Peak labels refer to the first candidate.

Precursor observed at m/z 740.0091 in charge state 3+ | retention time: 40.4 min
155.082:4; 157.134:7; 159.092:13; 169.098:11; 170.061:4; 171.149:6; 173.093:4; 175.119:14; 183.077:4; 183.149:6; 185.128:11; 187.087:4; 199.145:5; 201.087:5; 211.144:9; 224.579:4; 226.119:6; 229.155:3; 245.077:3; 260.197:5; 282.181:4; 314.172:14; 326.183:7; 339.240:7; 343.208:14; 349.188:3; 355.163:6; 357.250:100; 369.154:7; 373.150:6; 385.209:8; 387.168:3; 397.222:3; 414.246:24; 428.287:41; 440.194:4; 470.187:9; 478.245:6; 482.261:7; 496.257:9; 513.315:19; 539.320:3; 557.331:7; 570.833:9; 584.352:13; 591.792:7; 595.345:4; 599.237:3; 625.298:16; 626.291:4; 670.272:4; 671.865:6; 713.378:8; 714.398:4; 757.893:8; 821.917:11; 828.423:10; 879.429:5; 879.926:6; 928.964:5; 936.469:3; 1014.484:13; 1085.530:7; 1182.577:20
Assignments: {"159.092": "Imm-W", "173.093": "a2", "175.119": "y1", "183.077": "b2-H2O", "201.087": "b2", "226.119": "int. PAG", "326.183": "y3-NH3", "343.208": "y3", "355.163": "int. PAGE", "369.154": "b3-H2O", "373.150": "int. WAD", "387.168": "b3", "397.222": "y4-NH3", "414.246": "y4", "440.194": "b4-H2O", "470.187": "int. PAGED", "513.315": "y5", "584.352": "y6", "591.792": "y12^2", "828.423": "y8", "1014.484": "y10", "1085.530": "y11", "1182.577": "y12"}
Peptide call: EAWADAGYTAPAGEDEAVAPAR
Chance of being right: 0.99
Alternative assignments: none
Matched intensity: 36%; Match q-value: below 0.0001; Stretches of unproven order: E1-A2, A4-A10, G13-E14, D15-E16, P20-A21

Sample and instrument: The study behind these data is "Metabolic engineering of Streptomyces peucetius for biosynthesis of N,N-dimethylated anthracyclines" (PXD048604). The origin of the sample is Streptomyces peucetius subsp. caesius. Digestion of the proteins employed trypsin. The peptide ions were fragmented by HCD; the mass spectrometer was Q Exactive HF.